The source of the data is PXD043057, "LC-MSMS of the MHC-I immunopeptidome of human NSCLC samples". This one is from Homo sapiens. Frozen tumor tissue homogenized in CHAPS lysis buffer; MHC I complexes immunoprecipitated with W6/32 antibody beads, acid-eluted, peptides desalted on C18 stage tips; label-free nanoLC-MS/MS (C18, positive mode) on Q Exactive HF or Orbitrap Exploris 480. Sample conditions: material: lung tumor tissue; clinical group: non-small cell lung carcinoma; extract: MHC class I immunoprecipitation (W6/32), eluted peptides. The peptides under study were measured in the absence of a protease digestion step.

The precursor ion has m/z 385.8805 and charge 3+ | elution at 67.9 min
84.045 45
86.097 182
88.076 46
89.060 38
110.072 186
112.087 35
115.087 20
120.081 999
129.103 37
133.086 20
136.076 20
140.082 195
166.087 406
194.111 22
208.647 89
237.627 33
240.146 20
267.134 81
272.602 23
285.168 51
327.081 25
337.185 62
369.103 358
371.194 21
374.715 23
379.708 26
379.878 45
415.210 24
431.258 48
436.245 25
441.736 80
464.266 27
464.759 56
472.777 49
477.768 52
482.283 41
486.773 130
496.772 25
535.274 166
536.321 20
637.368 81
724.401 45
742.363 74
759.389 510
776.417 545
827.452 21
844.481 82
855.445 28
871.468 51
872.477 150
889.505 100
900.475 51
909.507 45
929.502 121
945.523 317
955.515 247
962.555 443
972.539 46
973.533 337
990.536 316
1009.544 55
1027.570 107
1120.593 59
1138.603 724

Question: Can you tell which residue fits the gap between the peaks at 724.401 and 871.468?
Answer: Between the peaks lies a gap of 147.067, matching phenylalanine (F), for which the residue mass is 147.068.

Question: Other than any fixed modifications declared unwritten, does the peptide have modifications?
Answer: No, nothing to report.

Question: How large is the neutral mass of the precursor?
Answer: The m/z less the proton mass (1.00728), all multiplied by 3, is 1154.620 Da.

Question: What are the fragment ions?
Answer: 120.081 is imm F, 776.417 is b6, 759.389 is b6-NH3, 166.087 is y1, 86.097 is imm L/I, 872.477 is b7-NH3, 486.773 is b8-H2O++, 1027.570 is y8, 889.505 is b7, 267.134 is y2, 637.368 is y5, 871.468 is y7, 285.168 is b2, 972.539 is b8-H2O, 724.401 is y6, 379.878 is precursor-H2O+++, 84.045 is imm Q-NH3, 112.087 is imm R-NH3, 379.708 is b6-H2O++, 415.210 is b3-NH3, 536.321 is y4

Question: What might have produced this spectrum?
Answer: QRFSTRITF
Probability: 99%

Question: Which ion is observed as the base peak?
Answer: The peak at m/z 120.081 is imm F: the immonium ion of phenylalanine.

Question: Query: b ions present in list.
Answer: b2, b6 and b7.

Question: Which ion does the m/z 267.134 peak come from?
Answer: m/z 267.134, ion y2, the last 2 residues (TF), charge 1+.